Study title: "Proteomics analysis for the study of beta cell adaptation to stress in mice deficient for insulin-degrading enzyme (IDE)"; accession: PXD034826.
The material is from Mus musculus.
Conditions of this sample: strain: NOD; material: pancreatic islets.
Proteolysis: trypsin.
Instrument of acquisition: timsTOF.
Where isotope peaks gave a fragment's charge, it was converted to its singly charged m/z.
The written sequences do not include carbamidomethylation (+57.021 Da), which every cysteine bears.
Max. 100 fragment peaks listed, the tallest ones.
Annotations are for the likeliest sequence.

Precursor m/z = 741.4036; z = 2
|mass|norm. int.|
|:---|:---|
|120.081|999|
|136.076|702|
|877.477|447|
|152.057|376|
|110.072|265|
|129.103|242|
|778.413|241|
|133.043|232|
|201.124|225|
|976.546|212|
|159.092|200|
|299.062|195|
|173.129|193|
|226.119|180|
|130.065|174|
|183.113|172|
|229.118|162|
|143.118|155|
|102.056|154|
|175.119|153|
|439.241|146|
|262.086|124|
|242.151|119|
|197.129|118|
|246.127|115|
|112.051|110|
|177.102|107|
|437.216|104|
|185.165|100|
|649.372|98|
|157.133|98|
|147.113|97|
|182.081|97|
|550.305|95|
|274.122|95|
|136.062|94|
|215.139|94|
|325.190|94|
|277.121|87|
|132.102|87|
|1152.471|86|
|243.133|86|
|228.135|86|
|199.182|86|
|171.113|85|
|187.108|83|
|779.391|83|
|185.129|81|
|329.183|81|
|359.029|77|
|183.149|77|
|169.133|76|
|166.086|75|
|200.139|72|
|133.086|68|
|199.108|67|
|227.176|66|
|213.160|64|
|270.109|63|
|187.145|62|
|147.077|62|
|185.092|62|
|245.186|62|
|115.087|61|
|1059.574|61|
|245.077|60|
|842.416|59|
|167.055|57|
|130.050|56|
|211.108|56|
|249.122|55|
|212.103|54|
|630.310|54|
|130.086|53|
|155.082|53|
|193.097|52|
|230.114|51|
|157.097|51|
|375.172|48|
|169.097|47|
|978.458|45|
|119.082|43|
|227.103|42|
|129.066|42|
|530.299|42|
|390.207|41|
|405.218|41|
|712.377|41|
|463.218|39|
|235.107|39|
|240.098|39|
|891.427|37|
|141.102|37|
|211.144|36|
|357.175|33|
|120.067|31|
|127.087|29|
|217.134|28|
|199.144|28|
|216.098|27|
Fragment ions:
102.056: immonium E
110.072: immonium H
132.102: y(1)
133.043: immonium C(cam)
227.176: y(2)-18
245.186: y(2)
325.190: b(6)^2
405.218: y(3)
437.216: b(4)
439.241: b(8)^2
530.299: b(10)-18^2
550.305: b(5)
649.372: b(6)
778.413: b(7)
877.477: b(8)
976.546: b(9)
1059.574: b(10)-18
First choice: LHDAIVEVVTCLL
How sure: confident
Not ruled out: -
Mods: only the fixed ones
Elemental formula: C66H112N16O20S
Error: -2.2 ppm
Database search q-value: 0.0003
Protein's organism: Mus musculus
Residues the ladder does not order: L1-A4